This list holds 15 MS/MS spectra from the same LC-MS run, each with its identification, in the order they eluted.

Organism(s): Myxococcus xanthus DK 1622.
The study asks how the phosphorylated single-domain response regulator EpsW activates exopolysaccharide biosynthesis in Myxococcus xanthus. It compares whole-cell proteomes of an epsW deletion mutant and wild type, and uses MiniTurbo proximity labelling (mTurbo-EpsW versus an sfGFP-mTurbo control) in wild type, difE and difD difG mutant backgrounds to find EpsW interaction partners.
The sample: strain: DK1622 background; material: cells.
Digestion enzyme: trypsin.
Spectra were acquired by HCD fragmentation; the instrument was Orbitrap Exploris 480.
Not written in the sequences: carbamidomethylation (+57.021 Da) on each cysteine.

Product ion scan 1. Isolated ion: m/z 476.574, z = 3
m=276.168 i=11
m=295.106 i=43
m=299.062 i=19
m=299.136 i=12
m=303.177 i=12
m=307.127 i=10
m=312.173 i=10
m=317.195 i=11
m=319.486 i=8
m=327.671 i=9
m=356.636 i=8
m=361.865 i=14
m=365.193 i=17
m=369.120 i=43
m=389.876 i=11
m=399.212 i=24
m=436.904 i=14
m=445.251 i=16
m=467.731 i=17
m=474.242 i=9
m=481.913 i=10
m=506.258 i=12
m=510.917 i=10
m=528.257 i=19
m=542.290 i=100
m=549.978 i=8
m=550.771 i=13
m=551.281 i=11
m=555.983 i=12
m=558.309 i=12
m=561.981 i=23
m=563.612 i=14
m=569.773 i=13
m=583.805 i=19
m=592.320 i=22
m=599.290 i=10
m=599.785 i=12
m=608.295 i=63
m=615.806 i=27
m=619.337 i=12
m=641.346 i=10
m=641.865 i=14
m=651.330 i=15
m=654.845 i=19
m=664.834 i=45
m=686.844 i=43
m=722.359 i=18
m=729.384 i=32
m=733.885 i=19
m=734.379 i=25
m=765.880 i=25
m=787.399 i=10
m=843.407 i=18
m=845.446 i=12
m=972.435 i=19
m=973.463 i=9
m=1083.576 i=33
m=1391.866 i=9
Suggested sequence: VLDKESDLESHR (0.99)
Elemental formula: C59H98N18O23 | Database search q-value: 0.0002
Matched peaks:
  312.17 y2+
  327.67 b6-H2O++
  399.21 y3+
  506.26 b9-H2O++
  528.26 y4+
  550.77 y9++
  599.29 y10-H2O++
  599.79 y10-NH3++
  608.30 y10++
  641.35 y5+
  664.83 y11++
  787.40 b7+
  843.41 y7+
  972.44 y8+

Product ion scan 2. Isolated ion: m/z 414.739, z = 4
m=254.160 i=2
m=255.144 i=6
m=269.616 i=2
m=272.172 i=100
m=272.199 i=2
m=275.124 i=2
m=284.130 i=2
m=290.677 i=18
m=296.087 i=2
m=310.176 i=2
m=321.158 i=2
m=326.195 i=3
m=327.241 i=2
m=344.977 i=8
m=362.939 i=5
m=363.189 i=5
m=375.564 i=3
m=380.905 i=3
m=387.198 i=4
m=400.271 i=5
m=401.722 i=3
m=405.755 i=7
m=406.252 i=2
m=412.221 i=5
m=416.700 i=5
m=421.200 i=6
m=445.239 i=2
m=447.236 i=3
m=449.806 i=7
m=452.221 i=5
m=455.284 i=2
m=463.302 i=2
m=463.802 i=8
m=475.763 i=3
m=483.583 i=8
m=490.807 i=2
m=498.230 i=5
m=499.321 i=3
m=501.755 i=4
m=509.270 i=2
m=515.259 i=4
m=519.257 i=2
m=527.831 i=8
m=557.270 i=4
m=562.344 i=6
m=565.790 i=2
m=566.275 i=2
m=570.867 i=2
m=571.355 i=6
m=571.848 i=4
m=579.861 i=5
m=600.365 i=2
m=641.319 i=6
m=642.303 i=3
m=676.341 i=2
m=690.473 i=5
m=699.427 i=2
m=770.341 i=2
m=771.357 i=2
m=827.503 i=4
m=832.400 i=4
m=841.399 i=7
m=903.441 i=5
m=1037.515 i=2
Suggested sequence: KVVLLHHVAGSQDPR (0.99)
Elemental formula: C73H122N24O20 | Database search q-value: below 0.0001
Matched peaks:
  254.16 y2-H2O+
  255.14 y2-NH3+
  272.17 y2+
  275.12 int HH
  321.16 y6-H2O++
  327.24 b3+
  387.20 y3+
  405.76 b7-NH3++
  455.28 b8-NH3++
  463.30 int VLLH
  463.80 b8++
  490.81 b9-NH3++
  498.23 y4-NH3+
  499.32 b9++
  515.26 y4+
  527.83 b10++
  562.34 b11-H2O++
  690.47 b6+
Probably mixed in: GFPAKDPVAEGHHYK, charge 4, m/z 413.96; its peaks: y2+ 310.18, y3+ 447.24, y5+ 641.32, y7+ 841.40, y9+ 1037.52

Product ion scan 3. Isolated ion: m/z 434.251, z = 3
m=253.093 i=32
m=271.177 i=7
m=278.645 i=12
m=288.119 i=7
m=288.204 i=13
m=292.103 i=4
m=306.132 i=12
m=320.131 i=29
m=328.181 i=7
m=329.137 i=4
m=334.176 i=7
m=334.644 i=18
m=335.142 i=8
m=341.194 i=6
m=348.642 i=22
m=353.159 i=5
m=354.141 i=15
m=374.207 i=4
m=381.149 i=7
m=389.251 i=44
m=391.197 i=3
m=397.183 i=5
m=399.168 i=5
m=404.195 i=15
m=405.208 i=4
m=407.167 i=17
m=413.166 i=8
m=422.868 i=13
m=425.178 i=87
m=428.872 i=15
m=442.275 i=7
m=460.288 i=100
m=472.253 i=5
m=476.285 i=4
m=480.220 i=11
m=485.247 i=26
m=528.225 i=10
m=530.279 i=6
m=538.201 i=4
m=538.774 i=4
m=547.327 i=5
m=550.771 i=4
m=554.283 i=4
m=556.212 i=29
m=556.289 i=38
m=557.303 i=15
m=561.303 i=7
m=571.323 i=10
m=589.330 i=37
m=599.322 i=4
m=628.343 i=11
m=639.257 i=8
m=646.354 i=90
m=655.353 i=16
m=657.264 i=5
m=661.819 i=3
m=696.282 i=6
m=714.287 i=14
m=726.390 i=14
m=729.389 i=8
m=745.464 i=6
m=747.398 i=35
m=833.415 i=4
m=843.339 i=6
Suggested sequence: LKYAVAVAGSHGK (0.90)
Elemental formula: C59H97N17O16 | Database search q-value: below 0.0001
Matched peaks:
  278.65 y6++
  328.18 y7++
  341.19 y3+
  476.29 b4+
  485.25 y5+
  530.28 y11++
  556.29 y6+
  655.35 y7+
  726.39 y8+
  745.46 b7+
Probably mixed in: HDTAMTGEATLR, charge 3, m/z 434.88; its peaks: b2+ 253.09, y2+ 288.20, b3+ 354.14, y3+ 389.25, b4+ 425.18, y4+ 460.29, y5+ 589.33, y6+ 646.35, b6+ 657.26, b7+ 714.29, y7+ 747.40

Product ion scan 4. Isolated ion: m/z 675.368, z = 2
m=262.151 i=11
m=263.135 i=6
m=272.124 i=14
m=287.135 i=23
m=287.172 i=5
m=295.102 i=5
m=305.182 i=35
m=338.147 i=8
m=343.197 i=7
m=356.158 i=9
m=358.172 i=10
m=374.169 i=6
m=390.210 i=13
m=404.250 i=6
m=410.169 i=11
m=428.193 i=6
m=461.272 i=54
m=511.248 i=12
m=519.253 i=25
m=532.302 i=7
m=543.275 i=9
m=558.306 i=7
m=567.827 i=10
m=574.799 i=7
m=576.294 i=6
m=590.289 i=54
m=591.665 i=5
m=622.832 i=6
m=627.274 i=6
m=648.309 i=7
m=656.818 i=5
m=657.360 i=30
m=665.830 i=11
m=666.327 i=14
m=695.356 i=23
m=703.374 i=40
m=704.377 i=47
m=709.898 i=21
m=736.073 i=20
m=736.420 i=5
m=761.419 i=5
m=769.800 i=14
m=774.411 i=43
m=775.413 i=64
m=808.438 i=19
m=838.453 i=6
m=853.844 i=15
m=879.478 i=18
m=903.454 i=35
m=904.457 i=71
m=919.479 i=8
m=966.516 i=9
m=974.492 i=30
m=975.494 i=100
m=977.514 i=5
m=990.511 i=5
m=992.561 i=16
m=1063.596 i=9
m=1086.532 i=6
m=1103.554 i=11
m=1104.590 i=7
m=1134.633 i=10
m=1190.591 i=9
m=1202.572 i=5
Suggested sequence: SQAALAIHQASPR (0.99)
Elemental formula: C57H96N20O18 | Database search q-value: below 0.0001
Matched peaks:
  287.14 b3+
  358.17 b4+
  532.30 y10++
  558.31 y5+
  567.83 y11++
  695.36 y6+
  775.41 b8-NH3+
  808.44 y7+
  879.48 y8+
  903.45 b9-NH3+
  974.49 b10-NH3+
  992.56 y9+
  1063.60 y10+
  1134.63 y11+
Probably mixed in: GTSQAEALAEQSR, charge 2, m/z 674.33; its peaks: y2+ 262.15, b4+ 374.17, y3+ 390.21, y4+ 519.25, y5+ 590.29, y6+ 703.37, y7+ 774.41

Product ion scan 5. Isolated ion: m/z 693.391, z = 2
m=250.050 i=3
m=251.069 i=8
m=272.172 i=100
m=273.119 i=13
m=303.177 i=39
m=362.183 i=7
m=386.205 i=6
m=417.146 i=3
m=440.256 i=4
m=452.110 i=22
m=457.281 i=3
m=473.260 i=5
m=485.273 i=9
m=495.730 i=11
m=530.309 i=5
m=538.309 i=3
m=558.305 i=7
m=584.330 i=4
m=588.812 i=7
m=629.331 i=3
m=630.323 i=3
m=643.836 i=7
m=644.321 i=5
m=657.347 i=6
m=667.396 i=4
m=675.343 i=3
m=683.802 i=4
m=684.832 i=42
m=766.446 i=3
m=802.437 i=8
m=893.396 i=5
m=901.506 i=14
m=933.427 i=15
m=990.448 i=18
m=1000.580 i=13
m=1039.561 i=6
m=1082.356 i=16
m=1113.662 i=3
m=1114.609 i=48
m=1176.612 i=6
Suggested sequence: SGQIVVTVSKDPR (0.90)
Elemental formula: C59H104N18O20 | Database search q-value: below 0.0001
Matched peaks:
  272.17 y2+
  273.12 b3+
  386.21 b4+
  485.27 b5+
  766.45 b8-H2O+
  802.44 y7+
  901.51 y8+
  1000.58 y9+
  1113.66 y10+
  1114.61 b11+

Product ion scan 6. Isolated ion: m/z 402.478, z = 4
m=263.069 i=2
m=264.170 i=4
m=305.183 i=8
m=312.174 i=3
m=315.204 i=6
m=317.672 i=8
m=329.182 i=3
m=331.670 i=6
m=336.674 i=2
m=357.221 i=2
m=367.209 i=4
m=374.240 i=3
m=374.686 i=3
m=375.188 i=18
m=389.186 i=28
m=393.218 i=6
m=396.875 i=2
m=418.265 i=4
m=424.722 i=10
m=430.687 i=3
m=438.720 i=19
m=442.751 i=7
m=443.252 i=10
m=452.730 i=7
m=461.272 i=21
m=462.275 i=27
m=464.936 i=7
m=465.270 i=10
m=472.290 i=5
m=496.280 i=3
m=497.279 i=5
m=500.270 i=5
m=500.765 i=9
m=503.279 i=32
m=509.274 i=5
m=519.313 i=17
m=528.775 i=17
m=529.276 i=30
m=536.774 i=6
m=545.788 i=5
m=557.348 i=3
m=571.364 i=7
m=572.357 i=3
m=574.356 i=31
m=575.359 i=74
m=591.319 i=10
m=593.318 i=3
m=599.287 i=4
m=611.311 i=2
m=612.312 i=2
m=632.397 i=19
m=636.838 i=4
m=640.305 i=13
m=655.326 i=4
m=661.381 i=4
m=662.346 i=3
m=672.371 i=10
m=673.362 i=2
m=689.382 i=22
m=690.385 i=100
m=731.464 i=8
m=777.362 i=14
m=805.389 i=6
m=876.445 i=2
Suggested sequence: VDAERPAHVLTLSAK (0.99)
Elemental formula: C70H119N21O22 | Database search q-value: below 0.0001
Matched peaks:
  305.18 y3+
  418.27 y4+
  438.72 b8++
  464.94 y13+++
  465.27 y13+++ M+1
  503.28 y14+++
  519.31 y5+
  632.40 y6+
  661.38 y12++
  731.46 y7+

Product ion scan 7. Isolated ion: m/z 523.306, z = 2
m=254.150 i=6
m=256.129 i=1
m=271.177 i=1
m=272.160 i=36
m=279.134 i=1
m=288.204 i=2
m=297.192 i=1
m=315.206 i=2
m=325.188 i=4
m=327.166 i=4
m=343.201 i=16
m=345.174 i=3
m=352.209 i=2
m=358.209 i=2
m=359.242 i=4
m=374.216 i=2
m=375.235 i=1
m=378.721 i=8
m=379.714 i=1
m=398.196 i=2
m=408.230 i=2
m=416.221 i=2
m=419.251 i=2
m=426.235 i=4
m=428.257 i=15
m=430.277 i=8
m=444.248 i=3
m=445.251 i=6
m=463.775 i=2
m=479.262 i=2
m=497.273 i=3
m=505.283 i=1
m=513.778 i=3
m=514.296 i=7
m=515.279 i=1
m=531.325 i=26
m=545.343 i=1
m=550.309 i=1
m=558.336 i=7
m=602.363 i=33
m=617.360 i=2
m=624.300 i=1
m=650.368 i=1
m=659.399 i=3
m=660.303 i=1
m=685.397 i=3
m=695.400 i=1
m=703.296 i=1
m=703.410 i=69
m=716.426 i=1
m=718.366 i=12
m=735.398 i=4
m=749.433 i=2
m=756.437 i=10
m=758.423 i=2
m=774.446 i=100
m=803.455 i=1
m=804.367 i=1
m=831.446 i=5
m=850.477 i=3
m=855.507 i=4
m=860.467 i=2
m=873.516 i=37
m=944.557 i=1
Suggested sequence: TAVATATAALR (0.90)
Elemental formula: C44H80N14O15 | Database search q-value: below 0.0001
Matched peaks:
  254.15 b3-H2O+
  271.18 y2-NH3+
  272.16 b3+
  288.20 y2+
  315.21 a4+
  325.19 b4-H2O+
  343.20 b4+
  352.21 y7++
  359.24 y3+
  378.72 y8-H2O++
  426.24 b5-H2O+
  428.26 y9-H2O++
  430.28 y4+
  444.25 b5+
  463.78 y10-H2O++
  497.27 b6-H2O+
  514.30 p-H2O++
  515.28 b6+
  531.33 y5+
  602.36 y6+
  685.40 y7-H2O+
  703.41 y7+
  756.44 y8-H2O+
  774.45 y8+
  855.51 y9-H2O+
  873.52 y9+
  944.56 y10+

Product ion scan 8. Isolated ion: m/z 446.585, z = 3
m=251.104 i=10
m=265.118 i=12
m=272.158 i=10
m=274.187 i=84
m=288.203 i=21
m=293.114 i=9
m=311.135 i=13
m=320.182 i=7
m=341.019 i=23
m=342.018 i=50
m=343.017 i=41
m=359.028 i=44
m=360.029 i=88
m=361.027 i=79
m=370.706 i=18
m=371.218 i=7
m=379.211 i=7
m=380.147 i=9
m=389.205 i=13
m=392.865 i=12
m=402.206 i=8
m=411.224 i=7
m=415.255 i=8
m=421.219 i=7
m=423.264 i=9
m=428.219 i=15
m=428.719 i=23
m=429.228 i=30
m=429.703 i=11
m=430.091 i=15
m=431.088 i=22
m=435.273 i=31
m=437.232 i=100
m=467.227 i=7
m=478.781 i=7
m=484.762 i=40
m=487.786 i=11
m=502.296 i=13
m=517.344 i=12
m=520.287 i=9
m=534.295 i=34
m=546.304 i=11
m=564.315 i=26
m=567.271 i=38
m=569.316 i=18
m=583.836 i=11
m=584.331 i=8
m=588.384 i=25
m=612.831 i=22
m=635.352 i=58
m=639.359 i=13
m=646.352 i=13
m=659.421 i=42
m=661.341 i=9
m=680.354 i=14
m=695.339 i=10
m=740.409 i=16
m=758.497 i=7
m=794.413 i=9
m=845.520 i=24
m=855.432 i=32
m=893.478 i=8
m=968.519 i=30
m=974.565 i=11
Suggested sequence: LSYESVAATLRK (0.90)
Elemental formula: C59H100N16O19 | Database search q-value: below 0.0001
Matched peaks:
  423.26 y8++
  478.78 y9-H2O++
  487.79 y9++
  517.34 y4+
  569.32 y10++
  588.38 y5+
  612.83 y11++
  659.42 y6+
  758.50 y7+
  845.52 y8+
  974.57 y9+

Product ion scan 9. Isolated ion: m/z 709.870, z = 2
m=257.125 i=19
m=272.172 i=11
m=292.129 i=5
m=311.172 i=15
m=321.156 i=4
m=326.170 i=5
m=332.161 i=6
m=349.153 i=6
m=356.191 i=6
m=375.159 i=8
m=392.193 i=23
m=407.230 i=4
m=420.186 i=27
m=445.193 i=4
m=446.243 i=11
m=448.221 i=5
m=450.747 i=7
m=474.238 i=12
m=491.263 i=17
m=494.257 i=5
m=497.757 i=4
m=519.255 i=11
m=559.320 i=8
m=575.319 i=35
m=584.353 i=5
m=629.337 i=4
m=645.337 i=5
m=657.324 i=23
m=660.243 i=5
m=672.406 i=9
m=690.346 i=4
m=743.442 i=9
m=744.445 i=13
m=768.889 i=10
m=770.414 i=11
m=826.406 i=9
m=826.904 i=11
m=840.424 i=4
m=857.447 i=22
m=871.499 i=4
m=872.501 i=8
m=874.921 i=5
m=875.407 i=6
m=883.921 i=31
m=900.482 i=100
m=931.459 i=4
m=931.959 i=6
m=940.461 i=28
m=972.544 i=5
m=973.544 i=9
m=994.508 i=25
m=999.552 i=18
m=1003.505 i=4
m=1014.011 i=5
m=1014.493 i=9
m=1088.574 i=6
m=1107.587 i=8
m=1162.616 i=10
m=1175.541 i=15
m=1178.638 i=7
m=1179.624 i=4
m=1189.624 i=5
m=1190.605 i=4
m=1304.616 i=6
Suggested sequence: AGGAYVPLDPAYPK (0.90)
Elemental formula: C67H99N15O19 | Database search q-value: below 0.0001
Matched peaks:
  257.13 b4+
  292.13 int GAY
  326.17 int PLD
  332.16 int PAY
  349.15 int GGAY
  392.19 a5+
  407.23 y3+
  420.19 b5+
  450.75 y8++
  491.26 a6+
  519.26 b6+
  575.32 y5+
  657.32 int PLDPAY
  690.35 y6+
  826.41 b9-H2O+
  900.48 y8+
  994.51 b11-H2O+
  999.55 y9+
  1162.62 y10+
Probably mixed in: VFIDDTEQALHSGEVNVPR, charge 3, m/z 709.35; its peaks: y2+ 272.17, y5+ 584.35, y7+ 770.41, y8+ 857.45, y10+ 1107.59

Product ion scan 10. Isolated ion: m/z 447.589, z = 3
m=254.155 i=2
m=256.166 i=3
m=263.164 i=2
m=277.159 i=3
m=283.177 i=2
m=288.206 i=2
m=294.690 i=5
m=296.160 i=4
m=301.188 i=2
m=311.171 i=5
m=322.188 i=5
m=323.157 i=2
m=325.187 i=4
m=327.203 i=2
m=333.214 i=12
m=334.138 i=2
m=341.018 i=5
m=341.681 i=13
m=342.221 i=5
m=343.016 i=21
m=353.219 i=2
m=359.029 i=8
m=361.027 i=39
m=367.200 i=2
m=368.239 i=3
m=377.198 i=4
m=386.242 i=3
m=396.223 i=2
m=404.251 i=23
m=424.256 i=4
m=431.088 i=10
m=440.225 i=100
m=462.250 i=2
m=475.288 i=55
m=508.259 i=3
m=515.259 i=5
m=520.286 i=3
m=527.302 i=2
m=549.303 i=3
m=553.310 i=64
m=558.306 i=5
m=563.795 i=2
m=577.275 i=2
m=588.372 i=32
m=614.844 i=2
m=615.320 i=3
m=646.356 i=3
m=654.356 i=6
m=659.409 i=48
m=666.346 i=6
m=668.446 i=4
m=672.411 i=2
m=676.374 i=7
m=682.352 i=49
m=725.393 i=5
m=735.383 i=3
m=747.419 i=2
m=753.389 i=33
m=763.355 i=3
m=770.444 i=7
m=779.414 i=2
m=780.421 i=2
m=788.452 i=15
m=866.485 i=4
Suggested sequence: RAPDIEALAASVK (0.99)
Elemental formula: C58H101N17O19 | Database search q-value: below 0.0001
Matched peaks:
  256.17 int ALA
  277.16 b5++
  294.69 y6++
  327.20 int ALAA
  333.21 y3+
  341.68 b6++
  377.20 b7++
  386.24 y4-H2O+
  404.25 y4+
  440.23 b4+
  475.29 y5+
  553.31 b5+
  588.37 y6+
  654.36 a6+
  659.41 y7+
  682.35 b6+
  725.39 a7+
  735.38 b7-H2O+
  753.39 b7+
  770.44 y8-H2O+
  788.45 y8+

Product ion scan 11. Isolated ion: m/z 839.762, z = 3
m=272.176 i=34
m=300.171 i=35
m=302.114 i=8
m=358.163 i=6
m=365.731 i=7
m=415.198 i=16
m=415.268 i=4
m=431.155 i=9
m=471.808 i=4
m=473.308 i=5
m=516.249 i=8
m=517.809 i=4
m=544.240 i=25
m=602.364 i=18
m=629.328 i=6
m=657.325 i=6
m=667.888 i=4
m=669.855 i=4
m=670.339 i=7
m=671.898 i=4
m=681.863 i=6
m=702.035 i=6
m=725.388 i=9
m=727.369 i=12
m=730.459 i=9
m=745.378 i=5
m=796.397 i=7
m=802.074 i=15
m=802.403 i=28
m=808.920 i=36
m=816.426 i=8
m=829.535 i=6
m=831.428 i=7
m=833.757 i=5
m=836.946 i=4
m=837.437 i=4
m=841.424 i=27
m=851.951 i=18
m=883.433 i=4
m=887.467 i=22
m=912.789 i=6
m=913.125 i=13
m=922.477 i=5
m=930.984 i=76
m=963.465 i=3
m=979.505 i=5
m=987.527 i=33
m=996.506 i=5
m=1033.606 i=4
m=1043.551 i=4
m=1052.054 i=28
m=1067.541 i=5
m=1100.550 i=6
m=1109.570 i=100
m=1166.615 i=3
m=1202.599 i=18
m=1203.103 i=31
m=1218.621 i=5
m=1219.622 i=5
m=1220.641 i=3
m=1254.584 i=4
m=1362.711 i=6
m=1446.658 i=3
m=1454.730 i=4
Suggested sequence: IWDEISAACERDEIVKGTIVGR (0.99)
Elemental formula: C108H177N31O36S | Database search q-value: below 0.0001
Matched peaks:
  272.18 a2+
  300.17 b2+
  302.11 int WD
  358.16 int DEI
  365.73 y7++
  415.20 b3+
  415.27 y8++
  431.16 int WDE
  471.81 y9++
  516.25 a4+
  544.24 b4+
  602.36 y6+
  629.33 a5+
  657.33 b5+
  671.90 y12++
  730.46 y7+
  802.07 y21+++
  802.40 y21+++ M+1
  816.43 y14++
  829.54 y8+
  833.76 p-H2O+++
  851.95 y15++
  887.47 y16++
  922.48 y17-NH3++
  930.98 y17++
  987.53 y18++
  1052.05 y19++
  1100.55 y20-H2O++
  1109.57 y20++
  1202.60 y21++
  1203.10 y21++ M+1

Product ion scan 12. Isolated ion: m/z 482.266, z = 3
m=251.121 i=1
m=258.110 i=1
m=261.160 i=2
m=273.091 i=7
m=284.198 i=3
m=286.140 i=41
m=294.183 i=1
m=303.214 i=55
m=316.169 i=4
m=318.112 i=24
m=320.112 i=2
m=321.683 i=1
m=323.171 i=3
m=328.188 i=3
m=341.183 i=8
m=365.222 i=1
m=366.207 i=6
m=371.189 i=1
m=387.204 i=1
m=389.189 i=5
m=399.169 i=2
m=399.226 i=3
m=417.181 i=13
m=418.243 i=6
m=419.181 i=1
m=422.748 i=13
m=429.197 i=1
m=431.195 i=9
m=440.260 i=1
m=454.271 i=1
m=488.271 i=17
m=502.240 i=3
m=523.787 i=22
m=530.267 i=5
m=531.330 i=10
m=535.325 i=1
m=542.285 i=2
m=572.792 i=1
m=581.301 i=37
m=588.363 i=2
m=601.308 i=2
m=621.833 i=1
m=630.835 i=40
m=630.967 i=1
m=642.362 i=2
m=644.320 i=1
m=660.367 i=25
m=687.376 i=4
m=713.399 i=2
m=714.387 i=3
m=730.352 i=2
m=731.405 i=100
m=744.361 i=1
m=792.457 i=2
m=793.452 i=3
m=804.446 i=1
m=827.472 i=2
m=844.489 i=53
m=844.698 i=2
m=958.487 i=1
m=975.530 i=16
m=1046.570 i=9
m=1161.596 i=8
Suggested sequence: ALVDAMIAEIDKR (0.99)
Elemental formula: C62H109N17O20S | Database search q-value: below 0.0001
Matched peaks:
  284.20 b3+
  286.14 int VDA
  303.21 y2+
  316.17 int AMI
  318.11 int DAM
  321.68 y5-H2O++
  328.19 int LVD
  366.21 y6++
  387.20 int AMIA
  399.23 b4+
  417.18 int VDAM
  418.24 y3+
  422.75 y7++
  429.20 int AEID
  431.20 int DAMI
  488.27 y8++
  523.79 y9++
  531.33 y4+
  572.79 y10-NH3++
  581.30 y10++
  601.31 b6+
  621.83 y11-H2O++
  630.84 y11++
  642.36 y5-H2O+
  660.37 y5+
  687.38 y12++
  713.40 y6-H2O+
  714.39 b7+
  731.41 y6+
  827.47 y7-NH3+
  844.49 y7+
  975.53 y8+
  1046.57 y9+
  1161.60 y10+

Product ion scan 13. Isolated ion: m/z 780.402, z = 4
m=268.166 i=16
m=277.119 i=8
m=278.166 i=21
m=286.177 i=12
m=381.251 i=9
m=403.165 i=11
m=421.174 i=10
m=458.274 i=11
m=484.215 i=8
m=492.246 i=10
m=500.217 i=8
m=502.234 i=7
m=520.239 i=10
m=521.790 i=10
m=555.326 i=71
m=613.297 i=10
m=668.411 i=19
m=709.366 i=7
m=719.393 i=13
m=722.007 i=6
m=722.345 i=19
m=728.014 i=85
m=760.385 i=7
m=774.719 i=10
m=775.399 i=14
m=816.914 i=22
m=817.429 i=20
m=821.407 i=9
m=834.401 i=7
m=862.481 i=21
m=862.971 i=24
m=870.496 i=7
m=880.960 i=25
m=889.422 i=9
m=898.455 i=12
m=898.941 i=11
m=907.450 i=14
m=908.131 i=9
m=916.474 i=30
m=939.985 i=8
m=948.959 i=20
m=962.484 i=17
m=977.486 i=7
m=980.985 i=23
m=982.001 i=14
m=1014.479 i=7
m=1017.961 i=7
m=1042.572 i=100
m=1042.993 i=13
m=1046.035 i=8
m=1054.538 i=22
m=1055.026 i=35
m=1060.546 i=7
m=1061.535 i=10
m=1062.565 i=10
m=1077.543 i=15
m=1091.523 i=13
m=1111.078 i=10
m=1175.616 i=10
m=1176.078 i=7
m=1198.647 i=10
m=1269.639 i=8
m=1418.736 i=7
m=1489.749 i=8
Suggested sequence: VVSLPSWELFEAQSQEYRDSVLPPSVR (0.90)
Elemental formula: C141H216N36O44 | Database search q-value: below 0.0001
Matched peaks:
  268.17 b3-H2O+
  278.17 y5++
  286.18 b3+
  381.25 b4-H2O+
  403.17 int SWE
  421.17 int QEY
  458.27 y4+
  500.22 int PSWE
  555.33 y5+
  613.30 int PSWEL
  668.41 y6+
  709.37 y12++
  816.91 y14++
  880.96 y15++
  898.46 b8+
  907.45 y23+++
  916.47 y16++
  980.99 y17++
  1054.54 y18++
  1111.08 y19++
  1269.64 b11-H2O+

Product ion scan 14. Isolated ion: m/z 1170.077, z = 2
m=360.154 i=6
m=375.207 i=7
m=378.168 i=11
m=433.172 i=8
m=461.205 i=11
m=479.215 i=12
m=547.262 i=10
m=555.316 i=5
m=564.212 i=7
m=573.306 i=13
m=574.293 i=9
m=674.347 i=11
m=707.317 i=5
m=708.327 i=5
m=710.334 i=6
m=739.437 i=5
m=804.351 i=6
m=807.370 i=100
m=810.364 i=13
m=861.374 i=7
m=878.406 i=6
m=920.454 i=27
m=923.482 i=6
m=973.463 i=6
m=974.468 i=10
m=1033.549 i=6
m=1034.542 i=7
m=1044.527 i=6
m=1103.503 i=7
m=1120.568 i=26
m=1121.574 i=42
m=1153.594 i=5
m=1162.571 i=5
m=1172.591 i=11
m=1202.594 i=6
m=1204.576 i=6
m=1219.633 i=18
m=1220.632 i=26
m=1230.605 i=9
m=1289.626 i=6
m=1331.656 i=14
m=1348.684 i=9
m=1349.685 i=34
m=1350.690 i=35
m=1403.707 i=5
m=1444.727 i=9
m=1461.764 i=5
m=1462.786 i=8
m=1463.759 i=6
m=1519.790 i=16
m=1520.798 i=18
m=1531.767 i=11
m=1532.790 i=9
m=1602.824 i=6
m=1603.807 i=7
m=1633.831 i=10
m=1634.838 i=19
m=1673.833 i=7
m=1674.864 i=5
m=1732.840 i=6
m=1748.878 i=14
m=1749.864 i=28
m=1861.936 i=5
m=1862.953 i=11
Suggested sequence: TEFTLDNGLEVSLLPYGDMPK (0.99)
Elemental formula: C105H163N23O35S | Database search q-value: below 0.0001
Matched peaks:
  360.15 b3-H2O+
  375.21 y3+
  378.17 b3+
  433.17 int PYGD
  461.21 b4-H2O+
  479.22 b4+
  547.26 y5+
  564.21 int PYGDM
  574.29 b5-H2O+
  707.32 b6+
  804.35 b7-NH3+
  807.37 y7+
  861.37 b8-NH3+
  878.41 b8+
  920.45 y8+
  973.46 b9-H2O+
  1033.55 y9+
  1103.50 b10-NH3+
  1120.57 y10+
  1202.59 y11-NH3+
  1219.63 y11+
  1220.63 y11+ M+1
  1331.66 y12-NH3+
  1348.68 y12+
  1444.73 y13-NH3+
  1461.76 y13+
  1532.79 b14+

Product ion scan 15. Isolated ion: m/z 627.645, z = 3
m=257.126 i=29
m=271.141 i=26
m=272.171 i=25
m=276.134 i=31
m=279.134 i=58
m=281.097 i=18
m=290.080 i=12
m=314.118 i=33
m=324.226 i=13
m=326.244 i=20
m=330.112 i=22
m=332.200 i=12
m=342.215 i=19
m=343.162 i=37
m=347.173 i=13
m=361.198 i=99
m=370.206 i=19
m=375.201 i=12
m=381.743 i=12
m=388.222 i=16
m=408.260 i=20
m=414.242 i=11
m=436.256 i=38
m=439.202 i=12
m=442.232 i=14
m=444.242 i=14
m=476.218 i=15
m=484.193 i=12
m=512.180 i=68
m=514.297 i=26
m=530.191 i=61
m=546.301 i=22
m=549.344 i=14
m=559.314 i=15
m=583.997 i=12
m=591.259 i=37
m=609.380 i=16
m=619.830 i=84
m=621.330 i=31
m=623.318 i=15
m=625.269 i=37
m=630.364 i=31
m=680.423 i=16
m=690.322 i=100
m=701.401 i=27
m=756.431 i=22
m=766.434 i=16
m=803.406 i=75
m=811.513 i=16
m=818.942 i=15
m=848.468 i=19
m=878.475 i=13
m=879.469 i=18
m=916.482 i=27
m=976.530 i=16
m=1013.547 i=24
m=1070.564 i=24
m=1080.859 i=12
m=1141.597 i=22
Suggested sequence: [Gln->pyro-Glu]-QAMDTIPAGPIIVDDWR (0.99)
Elemental formula: C84H129N21O26S | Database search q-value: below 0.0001
Matched peaks:
  314.12 b3+
  324.23 int PII
  326.24 int IIV
  361.20 y2+
  436.26 int PAGPI
  476.22 y3+
  512.18 b5-H2O+
  530.19 b5+
  549.34 int PAGPII
  591.26 y4+
  619.83 y11++
  625.27 b6-H2O+
  690.32 y5+
  803.41 y6+
  916.48 y7+
  1013.55 y8+
  1070.56 y9+
  1141.60 y10+